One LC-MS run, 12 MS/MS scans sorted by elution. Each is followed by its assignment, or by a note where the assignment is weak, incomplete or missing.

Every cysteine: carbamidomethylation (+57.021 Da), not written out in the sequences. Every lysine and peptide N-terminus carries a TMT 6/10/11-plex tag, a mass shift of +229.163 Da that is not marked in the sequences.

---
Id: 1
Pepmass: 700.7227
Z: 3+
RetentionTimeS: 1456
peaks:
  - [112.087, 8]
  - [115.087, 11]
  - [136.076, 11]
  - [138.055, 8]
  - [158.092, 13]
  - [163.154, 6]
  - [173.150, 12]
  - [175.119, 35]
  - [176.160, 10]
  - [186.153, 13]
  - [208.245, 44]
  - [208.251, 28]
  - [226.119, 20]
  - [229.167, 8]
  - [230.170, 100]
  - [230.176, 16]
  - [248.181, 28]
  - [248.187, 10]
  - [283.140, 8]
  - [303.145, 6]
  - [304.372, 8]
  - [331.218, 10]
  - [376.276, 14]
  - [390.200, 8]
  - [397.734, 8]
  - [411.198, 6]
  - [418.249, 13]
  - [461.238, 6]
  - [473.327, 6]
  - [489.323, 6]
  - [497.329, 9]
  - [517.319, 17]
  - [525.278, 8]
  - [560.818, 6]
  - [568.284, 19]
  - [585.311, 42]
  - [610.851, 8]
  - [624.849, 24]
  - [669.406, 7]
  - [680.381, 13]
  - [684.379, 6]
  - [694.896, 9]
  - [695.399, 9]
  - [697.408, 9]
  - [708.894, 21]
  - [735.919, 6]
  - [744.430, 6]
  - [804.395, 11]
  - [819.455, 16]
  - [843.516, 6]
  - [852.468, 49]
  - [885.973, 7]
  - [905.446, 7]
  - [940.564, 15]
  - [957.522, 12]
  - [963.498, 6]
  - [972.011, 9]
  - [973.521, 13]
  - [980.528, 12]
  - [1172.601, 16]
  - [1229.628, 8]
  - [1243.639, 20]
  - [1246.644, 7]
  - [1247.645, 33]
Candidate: TSVYR(me2)QQQPAVPQGQR
Reliability: weak, 45%
Explained peaks: imm(R-NH3) (112.087) | imm(Y) (136.076) | y_1-NH3 (158.092) | y_1 (175.119) | whole tag (230.170) | int(PQG) (283.140) | b_1 (331.218) | int(PQGQ) (411.198) | b_2 (418.249) | a_3 (489.323) | b_3 (517.319) | b_7 2+ (560.818) | y_5-NH3 (568.284) | y_5 (585.311) | b_8 2+ (624.849) | b_4 (680.381) | y_6 (684.379) | b_10 2+ (708.894) | y_8 (852.468) | y_9-NH3 (963.498) | y_9 (980.528)

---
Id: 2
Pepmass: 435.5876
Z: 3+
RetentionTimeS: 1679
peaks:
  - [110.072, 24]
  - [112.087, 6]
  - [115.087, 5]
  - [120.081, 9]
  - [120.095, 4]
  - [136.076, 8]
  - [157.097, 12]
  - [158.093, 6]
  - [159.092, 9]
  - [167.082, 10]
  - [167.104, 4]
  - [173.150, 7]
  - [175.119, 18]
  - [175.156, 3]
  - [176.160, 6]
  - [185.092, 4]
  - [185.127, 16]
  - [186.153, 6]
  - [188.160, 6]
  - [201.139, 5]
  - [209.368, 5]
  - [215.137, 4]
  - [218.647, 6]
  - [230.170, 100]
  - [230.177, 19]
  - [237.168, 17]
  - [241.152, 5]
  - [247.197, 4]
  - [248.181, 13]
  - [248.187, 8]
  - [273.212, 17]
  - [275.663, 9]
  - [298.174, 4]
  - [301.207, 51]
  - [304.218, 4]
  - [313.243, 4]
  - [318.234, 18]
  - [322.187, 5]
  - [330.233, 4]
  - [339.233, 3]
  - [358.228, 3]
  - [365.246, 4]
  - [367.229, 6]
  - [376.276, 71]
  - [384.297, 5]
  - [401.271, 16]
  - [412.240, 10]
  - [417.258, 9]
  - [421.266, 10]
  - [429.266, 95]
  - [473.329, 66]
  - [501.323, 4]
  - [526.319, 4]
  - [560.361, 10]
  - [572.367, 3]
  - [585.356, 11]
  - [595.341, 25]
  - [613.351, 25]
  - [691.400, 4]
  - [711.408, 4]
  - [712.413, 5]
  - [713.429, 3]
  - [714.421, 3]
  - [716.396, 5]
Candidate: AQPSMSPK via the M+1 peak
Reliability: very strong, 99%
Explained peaks: int(PS-CO) (157.097) | int(PS-H2O) (167.082) | int(PS) (185.092) | whole tag (230.170) | y_2 2+ (237.168) | a_1 (273.212) | b_1 (301.207) | y_1 (376.276) | a_2 (401.271) | b_2-NH3 (412.240) | b_2 (429.266) | y_2 (473.329) | b_3 (526.319) | y_3 (560.361) | a_4 (585.356) | b_4-H2O (595.341) | b_4 (613.351) | y_4 (691.400)

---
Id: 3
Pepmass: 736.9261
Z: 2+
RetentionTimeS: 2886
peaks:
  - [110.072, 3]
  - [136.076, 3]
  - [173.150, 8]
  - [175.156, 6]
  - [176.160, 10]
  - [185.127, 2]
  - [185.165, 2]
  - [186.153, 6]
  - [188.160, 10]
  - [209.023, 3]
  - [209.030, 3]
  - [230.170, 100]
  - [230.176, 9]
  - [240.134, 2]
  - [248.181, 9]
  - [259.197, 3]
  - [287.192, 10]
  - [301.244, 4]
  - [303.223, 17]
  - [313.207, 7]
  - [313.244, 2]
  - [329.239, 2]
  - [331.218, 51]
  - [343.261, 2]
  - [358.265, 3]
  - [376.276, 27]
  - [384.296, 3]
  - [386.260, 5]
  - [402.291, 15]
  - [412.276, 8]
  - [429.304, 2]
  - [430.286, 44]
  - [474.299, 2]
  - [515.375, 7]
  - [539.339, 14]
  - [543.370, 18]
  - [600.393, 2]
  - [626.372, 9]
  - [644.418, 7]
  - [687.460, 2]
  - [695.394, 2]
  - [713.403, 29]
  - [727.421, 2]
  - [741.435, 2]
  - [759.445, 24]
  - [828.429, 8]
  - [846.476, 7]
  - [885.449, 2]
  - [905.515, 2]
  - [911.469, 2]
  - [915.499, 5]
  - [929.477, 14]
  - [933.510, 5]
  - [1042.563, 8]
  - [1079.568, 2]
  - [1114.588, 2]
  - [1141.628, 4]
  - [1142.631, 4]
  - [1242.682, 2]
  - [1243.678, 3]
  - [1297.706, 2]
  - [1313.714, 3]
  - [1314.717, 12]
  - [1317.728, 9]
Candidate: TVITDSSYK via the M+1 peak
Reliability: very strong, 99%
Explained peaks: imm(Y) (136.076) | whole tag (230.170) | a_1 (303.223) | b_1 (331.218) | y_1-H2O (358.265) | y_1 (376.276) | a_2 (402.291) | b_2-H2O (412.276) | b_2 (430.286) | a_3 (515.375) | y_2 (539.339) | b_3 (543.370) | y_3 (626.372) | b_4 (644.418) | y_4-H2O (695.394) | y_4 (713.403) | precursor-H2O 2+ (727.421) | b_5-H2O (741.435) | b_5 (759.445) | y_5 (828.429) | b_6 (846.476) | a_7 (905.515) | y_6-H2O (911.469) | b_7-H2O (915.499) | y_6 (929.477) | b_7 (933.510) | y_7 (1042.563) | y_8 (1141.628) | y_8 13C (1142.631)

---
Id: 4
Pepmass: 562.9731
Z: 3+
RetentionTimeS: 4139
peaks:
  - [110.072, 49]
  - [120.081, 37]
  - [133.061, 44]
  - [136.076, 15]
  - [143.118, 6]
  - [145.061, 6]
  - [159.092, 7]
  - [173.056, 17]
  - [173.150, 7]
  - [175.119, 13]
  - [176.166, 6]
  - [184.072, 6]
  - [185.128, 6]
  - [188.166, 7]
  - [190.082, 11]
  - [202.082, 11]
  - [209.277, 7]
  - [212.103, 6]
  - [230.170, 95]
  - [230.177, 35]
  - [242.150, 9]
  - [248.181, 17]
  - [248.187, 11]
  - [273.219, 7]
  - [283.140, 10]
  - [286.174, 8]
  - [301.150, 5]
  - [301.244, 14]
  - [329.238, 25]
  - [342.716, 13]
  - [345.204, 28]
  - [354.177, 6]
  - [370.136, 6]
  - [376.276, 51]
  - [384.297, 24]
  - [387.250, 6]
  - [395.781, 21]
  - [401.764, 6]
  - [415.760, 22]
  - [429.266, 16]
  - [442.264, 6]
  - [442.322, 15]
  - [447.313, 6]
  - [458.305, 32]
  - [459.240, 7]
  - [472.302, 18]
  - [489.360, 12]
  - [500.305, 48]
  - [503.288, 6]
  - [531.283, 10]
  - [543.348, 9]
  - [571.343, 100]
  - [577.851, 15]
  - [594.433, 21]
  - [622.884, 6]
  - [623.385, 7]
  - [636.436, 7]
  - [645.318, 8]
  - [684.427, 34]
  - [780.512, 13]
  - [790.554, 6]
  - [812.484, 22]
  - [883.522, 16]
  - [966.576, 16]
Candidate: AQAALQAVNSVQSGN
Reliability: very strong, 99%
Explained peaks: y_1 (133.061) | y_2-NH3 (173.056) | y_2 (190.082) | whole tag (230.170) | int(VNS-H2O) (283.140) | int(VNS) (301.150) | b_2 (429.266) | b_3 (500.305) | a_4 (543.348) | b_4 (571.343) | b_5 (684.427) | b_6 (812.484) | b_7 (883.522)

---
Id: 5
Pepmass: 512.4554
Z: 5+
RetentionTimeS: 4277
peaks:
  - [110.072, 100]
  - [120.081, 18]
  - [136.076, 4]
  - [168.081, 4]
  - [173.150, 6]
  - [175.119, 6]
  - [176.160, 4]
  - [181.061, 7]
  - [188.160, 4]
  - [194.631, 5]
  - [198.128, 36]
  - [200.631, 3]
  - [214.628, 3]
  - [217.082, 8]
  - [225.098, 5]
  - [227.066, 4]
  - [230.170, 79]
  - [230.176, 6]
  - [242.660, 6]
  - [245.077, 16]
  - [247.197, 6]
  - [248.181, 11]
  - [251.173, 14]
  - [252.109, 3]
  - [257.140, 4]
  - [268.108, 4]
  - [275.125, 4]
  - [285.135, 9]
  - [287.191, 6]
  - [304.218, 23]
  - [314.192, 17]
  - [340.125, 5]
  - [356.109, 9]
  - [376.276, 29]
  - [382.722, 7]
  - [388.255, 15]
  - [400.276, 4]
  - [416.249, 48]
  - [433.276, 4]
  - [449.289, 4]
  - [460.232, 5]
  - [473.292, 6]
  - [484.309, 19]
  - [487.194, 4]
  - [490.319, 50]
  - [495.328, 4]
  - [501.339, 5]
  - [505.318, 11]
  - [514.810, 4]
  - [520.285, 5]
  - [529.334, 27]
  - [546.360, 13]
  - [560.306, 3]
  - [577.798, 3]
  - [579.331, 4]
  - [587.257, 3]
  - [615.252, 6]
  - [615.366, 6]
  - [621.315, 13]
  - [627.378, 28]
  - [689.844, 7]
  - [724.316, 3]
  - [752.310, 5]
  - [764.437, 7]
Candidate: WLQDEMFHSDFQHHNK via the M+1 peak
Reliability: very strong, 99%
Explained peaks: imm(H) (110.072) | imm(F) (120.081) | int(DE-CO) (217.082) | int(HS) (225.098) | int(DE-H2O) (227.066) | whole tag (230.170) | int(DE) (245.077) | int(HN) (252.109) | int(FH-CO) (257.140) | int(HH) (275.125) | int(FH) (285.135) | y_3 2+ (314.192) | int(HSD) (340.125) | y_1 (376.276) | y_4 2+ (382.722) | a_1 (388.255) | b_1 (416.249) | y_9 3+ (460.232) | y_2-NH3 (473.292) | int(FHSD) (487.194) | y_2 (490.319) | a_2 (501.339) | y_6 2+ (520.285) | b_2 (529.334) | y_7 2+ (577.798) | y_8 2+ (621.315) | y_3 (627.378) | y_9 2+ (689.844) | y_4 (764.437)

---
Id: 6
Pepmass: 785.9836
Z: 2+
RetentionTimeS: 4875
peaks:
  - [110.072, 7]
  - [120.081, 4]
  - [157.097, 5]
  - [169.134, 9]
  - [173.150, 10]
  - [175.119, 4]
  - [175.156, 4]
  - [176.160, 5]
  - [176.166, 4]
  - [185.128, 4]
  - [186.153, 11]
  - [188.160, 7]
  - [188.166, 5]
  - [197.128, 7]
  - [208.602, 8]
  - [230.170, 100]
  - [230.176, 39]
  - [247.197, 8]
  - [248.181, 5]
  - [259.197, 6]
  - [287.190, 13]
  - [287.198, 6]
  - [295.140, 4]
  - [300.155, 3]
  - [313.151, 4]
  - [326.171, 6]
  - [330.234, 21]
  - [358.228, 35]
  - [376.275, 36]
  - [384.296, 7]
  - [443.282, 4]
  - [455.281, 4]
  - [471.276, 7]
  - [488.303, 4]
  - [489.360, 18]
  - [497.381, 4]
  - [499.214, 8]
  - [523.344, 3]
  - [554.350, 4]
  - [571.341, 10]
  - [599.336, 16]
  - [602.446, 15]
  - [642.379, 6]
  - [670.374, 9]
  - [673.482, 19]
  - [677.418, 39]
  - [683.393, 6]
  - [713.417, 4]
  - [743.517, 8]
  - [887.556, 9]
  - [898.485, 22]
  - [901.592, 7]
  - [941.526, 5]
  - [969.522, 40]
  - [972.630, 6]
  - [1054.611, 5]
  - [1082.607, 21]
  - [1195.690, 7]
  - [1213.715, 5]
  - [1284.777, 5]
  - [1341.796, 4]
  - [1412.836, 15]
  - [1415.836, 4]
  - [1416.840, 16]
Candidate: QPVEPLPGFK via the M+1 peak
Reliability: moderate, 80%
Explained peaks: imm(F) (120.081) | whole tag (230.170) | int(PVE) (326.171) | a_1 (330.234) | b_1 (358.228) | y_1 (376.275) | b_2 (455.281) | y_2 (523.344) | b_3 (554.350) | y_4 (677.418) | b_4 (683.393) | y_6 (887.556) | y_9-NH3 (1195.690)

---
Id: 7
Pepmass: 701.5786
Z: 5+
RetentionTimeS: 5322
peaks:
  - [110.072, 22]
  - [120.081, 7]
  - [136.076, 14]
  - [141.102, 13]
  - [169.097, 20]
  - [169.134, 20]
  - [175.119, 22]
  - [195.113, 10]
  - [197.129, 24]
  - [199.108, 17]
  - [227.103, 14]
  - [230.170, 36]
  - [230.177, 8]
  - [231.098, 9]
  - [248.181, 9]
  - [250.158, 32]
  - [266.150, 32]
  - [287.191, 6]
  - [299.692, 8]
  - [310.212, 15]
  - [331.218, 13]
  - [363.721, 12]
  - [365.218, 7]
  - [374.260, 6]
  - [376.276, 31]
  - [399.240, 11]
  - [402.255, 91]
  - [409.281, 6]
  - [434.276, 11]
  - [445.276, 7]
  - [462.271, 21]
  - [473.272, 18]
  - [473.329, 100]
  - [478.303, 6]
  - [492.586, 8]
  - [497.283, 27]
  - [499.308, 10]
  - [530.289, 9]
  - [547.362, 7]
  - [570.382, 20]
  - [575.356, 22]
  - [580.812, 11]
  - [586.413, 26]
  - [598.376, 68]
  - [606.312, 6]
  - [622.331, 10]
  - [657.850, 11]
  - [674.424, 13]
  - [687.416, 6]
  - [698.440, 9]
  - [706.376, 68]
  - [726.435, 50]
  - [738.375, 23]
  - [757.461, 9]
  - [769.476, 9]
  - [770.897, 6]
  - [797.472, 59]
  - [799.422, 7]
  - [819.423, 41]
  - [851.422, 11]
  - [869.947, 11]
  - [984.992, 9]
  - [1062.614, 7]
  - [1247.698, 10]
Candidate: TAPVQAPPAPVIVTETPEPAM(ox)TSGVYRPPGAR via the M+1 peak
Reliability: strong, 85%
Other contenders: TAPVQAPPAPVIVTETPEP(ox)AMTSGVYRPPGAR via the M+1 peak, very weak, 5%
Localization is not certain.
Explained peaks, assuming the first: imm(Y) (136.076) | y_1 (175.119) | whole tag (230.170) | int(APP) (266.150) | int(PVI) (310.212) | b_1 (331.218) | int(PAPV) (365.218) | a_2 (374.260) | b_2 (402.255) | int(PVIV) (409.281) | int(PPAPV) (462.271) | int(PAPVI) (478.303) | y_14 3+ (492.586) | y_5 (497.283) | b_3 (499.308) | y_10 2+ (530.289) | a_4 (570.382) | int(PPAPVI) (575.356) | y_11 2+ (580.812) | b_4 (598.376) | a_5 (698.440) | y_14-CH4SO 2+ (706.376) | b_5 (726.435) | y_14 2+ (738.375) | a_6 (769.476) | b_6 (797.472) | y_7-NH3 (799.422) | y_16-CH4SO 2+ (819.423) | y_16 2+ (851.422) | b_9 (1062.614)

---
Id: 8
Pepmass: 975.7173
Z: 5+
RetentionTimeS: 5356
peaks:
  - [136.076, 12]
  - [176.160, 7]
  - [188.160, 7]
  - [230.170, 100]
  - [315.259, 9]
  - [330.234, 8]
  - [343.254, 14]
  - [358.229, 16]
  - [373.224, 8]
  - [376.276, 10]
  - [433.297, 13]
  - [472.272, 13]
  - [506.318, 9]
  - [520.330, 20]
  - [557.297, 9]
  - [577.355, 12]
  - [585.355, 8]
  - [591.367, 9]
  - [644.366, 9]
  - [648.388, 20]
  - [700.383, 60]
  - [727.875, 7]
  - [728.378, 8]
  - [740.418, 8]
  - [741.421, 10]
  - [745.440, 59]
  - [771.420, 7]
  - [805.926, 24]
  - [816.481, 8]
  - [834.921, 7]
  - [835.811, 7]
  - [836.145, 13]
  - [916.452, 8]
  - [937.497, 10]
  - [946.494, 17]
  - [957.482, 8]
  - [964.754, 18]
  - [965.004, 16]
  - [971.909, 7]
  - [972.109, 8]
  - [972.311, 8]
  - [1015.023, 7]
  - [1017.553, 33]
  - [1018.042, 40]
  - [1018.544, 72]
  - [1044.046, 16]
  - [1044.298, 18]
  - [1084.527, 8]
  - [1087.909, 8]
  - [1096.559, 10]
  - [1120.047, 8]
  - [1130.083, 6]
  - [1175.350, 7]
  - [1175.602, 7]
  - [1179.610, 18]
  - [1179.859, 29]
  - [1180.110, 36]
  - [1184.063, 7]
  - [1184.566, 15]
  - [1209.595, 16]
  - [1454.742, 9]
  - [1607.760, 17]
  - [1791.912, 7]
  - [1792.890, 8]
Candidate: QNIDAGERPCLQGYYTAAELKPVLDRPPQDSNAPGASGK via the M+3 peak
Reliability: very strong, 99%
Explained peaks: imm(Y) (136.076) | whole tag (230.170) | a_1 (330.234) | b_1 (358.229) | y_6 2+ (373.224) | y_1 (376.276) | y_2 (433.297) | b_2 (472.272) | y_3 (520.330) | b_8 2+ (557.297) | b_3 (585.355) | y_4 (591.367) | y_5 (648.388) | b_4 (700.383) | y_13 2+ (727.875) | y_13 2+ 13C (728.378) | y_6 (745.440) | b_5 (771.420) | y_14 2+ (805.926) | y_7 (816.481) | b_13 2+ (834.921) | y_20 3+ (835.811) | y_20 3+ 13C (836.145) | b_14 2+ (916.452) | b_21 3+ (946.494) | b_7 (957.482) | y_9 (1017.553) | y_18 2+ (1018.042) | y_18 2+ 13C (1018.544) | b_25 3+ (1087.909) | b_8-NH3 (1096.559) | b_19 2+ (1184.063) | b_19 2+ 13C (1184.566) | y_13 (1454.742)

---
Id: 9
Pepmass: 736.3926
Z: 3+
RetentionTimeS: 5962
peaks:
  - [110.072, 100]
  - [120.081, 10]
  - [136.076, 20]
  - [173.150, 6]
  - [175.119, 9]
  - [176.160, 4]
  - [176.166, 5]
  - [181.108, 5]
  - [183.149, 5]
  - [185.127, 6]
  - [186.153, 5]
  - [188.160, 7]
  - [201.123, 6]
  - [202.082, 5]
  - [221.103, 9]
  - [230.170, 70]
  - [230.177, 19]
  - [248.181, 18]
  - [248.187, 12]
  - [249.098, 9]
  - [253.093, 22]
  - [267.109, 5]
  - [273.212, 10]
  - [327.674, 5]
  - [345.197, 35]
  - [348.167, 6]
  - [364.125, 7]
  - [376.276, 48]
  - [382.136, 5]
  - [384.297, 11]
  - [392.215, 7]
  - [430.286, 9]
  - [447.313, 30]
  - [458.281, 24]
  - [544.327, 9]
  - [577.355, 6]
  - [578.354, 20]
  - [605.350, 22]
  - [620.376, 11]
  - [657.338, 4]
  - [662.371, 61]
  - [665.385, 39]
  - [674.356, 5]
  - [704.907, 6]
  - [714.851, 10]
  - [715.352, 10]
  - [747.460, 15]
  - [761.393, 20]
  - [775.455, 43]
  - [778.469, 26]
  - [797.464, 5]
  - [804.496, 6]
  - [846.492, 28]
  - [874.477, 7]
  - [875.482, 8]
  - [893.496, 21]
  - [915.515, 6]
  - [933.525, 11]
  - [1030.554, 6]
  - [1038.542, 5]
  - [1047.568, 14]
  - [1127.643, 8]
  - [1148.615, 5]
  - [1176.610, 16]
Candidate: DLFGLASNEHDLSMAK via the M+1 peak
Reliability: very strong, 99%
Explained peaks: imm(H) (110.072) | imm(F) (120.081) | int(LA) (185.127) | int(LS) (201.123) | int(SN) (202.082) | whole tag (230.170) | int(EH-H2O) (249.098) | int(HD) (253.093) | int(EH) (267.109) | b_1 (345.197) | int(EHD-H2O) (364.125) | y_1 (376.276) | int(EHD) (382.136) | a_2 (430.286) | y_2 (447.313) | b_2 (458.281) | a_3 (577.355) | y_3 (578.354) | b_3 (605.350) | b_10 2+ (657.338) | b_4 (662.371) | y_4 (665.385) | b_11 2+ (714.851) | b_11 2+ 13C (715.352) | a_5 (747.460) | b_5 (775.455) | y_5 (778.469) | b_6 (846.492) | y_6-H2O (875.482) | y_6 (893.496) | b_7-H2O (915.515) | b_7 (933.525) | y_7 (1030.554) | b_8 (1047.568) | a_9 (1148.615) | b_9 (1176.610)

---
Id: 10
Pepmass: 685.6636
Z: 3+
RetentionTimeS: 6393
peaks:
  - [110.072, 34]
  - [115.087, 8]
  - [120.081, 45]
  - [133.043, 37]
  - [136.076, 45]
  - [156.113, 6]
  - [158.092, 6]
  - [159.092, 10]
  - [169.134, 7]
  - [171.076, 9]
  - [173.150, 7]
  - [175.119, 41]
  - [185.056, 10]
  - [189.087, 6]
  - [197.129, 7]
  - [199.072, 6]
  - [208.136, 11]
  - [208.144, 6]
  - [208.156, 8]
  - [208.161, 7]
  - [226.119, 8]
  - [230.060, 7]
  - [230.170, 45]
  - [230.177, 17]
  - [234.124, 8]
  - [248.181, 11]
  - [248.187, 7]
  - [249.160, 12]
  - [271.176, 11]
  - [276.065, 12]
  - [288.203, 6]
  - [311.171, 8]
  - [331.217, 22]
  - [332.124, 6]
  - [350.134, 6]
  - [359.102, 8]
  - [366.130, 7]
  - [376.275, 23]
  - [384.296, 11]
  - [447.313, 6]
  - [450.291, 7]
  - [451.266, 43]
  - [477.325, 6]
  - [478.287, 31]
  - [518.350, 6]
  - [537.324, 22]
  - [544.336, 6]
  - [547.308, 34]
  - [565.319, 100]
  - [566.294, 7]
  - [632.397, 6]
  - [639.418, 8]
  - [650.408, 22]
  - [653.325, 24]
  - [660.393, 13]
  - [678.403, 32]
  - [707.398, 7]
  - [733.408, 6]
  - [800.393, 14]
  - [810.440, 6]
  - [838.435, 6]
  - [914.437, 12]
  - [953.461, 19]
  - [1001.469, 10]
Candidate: TFSICDTSNFSDYIR
Reliability: very strong, 99%
Explained peaks: imm(F) (120.081) | imm(C(cam)) (133.043) | imm(Y) (136.076) | y_1-NH3 (158.092) | int(TS-H2O) (171.076) | y_1 (175.119) | int(TS) (189.087) | whole tag (230.170) | y_2-NH3 (271.176) | int(CD) (276.065) | y_2 (288.203) | b_1 (331.217) | int(FSD-H2O) (332.124) | int(FSD) (350.134) | int(SDY) (366.130) | a_2 (450.291) | y_3 (451.266) | b_2 (478.287) | a_3 (537.324) | b_3-H2O (547.308) | b_3 (565.319) | y_4 (566.294) | a_4 (650.408) | y_5 (653.325) | b_4-H2O (660.393) | b_4 (678.403) | y_6 (800.393) | a_5 (810.440) | b_5 (838.435) | y_7 (914.437) | b_6 (953.461) | y_8 (1001.469)

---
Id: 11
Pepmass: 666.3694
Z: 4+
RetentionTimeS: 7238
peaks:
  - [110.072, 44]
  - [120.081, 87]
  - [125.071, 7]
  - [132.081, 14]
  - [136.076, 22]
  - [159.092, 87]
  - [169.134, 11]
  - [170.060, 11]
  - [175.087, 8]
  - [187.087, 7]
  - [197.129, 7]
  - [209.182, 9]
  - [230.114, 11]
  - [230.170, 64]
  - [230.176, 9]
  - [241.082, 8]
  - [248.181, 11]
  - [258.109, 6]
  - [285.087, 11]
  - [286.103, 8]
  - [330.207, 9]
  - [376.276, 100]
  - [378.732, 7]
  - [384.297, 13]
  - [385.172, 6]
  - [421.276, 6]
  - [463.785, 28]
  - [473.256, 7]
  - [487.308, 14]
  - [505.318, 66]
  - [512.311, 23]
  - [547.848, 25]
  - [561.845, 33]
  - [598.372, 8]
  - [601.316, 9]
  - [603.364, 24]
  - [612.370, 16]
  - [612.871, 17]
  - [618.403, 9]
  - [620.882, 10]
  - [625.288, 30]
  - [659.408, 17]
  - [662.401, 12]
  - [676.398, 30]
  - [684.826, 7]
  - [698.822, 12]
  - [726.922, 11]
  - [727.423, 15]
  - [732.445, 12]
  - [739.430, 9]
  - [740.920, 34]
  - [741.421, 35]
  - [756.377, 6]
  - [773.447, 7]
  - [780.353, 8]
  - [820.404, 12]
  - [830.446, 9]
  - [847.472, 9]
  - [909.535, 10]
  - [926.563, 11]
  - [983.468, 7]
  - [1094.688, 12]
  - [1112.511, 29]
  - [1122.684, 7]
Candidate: LREQLGPVTQEFWDNLEK via the M+2 peak
Reliability: very strong, 99%
Explained peaks: imm(F) (120.081) | imm(W) (159.092) | int(PV-CO) (169.134) | int(PV) (197.129) | int(TQ) (230.114) | whole tag (230.170) | int(EQ) (258.109) | y_1 (376.276) | b_4 2+ (378.732) | b_6 2+ (463.785) | y_2-H2O (487.308) | y_2 (505.318) | b_7 2+ (512.311) | b_8 2+ (561.845) | b_9-H2O 2+ (603.364) | b_9 2+ (612.370) | b_9 2+ 13C (612.871) | y_3 (618.403) | b_10 2+ (676.398) | y_4 (732.445) | b_4-NH3 (739.430) | b_11 2+ (740.920) | b_11 2+ 13C (741.421) | y_5-NH3 (830.446) | y_5 (847.472) | b_6-NH3 (909.535) | b_6 (926.563) | a_8 (1094.688) | b_8 (1122.684)

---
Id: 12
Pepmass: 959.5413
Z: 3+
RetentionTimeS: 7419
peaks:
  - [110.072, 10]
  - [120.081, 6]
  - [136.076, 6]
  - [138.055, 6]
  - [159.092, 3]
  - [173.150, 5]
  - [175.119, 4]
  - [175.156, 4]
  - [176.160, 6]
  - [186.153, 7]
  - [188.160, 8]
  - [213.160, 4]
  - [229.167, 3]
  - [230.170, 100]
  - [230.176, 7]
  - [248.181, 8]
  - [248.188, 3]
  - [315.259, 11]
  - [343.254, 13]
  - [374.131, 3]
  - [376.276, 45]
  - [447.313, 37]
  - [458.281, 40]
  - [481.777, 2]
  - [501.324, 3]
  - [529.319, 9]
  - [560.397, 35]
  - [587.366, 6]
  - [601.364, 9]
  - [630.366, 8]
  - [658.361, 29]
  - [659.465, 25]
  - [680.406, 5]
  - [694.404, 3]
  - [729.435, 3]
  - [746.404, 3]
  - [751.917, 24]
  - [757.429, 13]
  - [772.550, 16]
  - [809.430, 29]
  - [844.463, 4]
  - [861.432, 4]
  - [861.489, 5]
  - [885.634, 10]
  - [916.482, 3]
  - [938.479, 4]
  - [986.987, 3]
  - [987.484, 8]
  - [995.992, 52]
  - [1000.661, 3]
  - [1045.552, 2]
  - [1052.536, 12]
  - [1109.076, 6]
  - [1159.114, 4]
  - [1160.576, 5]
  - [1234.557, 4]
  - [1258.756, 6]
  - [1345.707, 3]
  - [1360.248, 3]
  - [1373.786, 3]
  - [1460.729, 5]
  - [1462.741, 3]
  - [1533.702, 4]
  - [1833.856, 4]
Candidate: LDAEVSKWDDSGNDIIVLAK via the M+1 peak
Reliability: very strong, 99%
Explained peaks: imm(W) (159.092) | int(IV) (213.160) | whole tag (230.170) | a_1 (315.259) | b_1 (343.254) | int(DSGN) (374.131) | y_1 (376.276) | y_2 (447.313) | b_2 (458.281) | a_3 (501.324) | b_3 (529.319) | y_3 (560.397) | b_7 2+ (601.364) | a_4 (630.366) | b_4 (658.361) | y_4 (659.465) | b_8 2+ (694.404) | a_5 (729.435) | int(SKWD) (746.404) | b_9 2+ (751.917) | b_5 (757.429) | y_5 (772.550) | b_10 2+ (809.430) | b_6 (844.463) | y_6 (885.634) | b_13 2+ (938.479) | b_14-H2O 2+ (986.987) | b_14-NH3 2+ (987.484) | b_14 2+ (995.992) | y_7 (1000.661) | b_15 2+ (1052.536) | b_16 2+ (1109.076) | y_10 (1258.756) | y_11 (1373.786)

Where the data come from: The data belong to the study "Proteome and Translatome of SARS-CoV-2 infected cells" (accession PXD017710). Sample source (organism): Homo sapiens. Recorded for this sample: run type: fraction series; material: cells; fraction: 5. Proteins were digested with trypsin. These are HCD spectra acquired on Q Exactive HF.